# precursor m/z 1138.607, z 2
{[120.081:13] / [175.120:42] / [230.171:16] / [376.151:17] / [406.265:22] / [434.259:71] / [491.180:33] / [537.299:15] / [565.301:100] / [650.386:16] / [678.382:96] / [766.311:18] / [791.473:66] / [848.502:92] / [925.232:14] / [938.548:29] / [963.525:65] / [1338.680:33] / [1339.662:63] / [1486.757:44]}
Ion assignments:
175.120,y1 +R
848.502,y7
963.525,y8 +D
1338.680,y11 +PYD
434.259,b1 +[+304.2071]-E
565.301,b2 +M
678.382,b3 +L
791.473,b4 +L
938.548,b5 +F
406.265,a1
537.299,a2
650.386,a3
376.151,int PYD
491.180,int PYDD
766.311,int PYDDFQ
120.081,imm. F
Top candidate: [+304.2071]-EMLLFPYDDFQTAILR (prob. 99%)
Cleavages seen: 8 of 15
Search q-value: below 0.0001
Protein's organism: Mus musculus
Order not shown by the fragments: P6-D8, F10-L15

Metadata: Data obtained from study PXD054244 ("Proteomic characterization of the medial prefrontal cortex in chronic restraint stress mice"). The sample comes from Mus musculus. Recorded for this sample: material: medial prefrontal cortex. Cleavage enzyme: trypsin. The measurements were made on Orbitrap Fusion Lumos.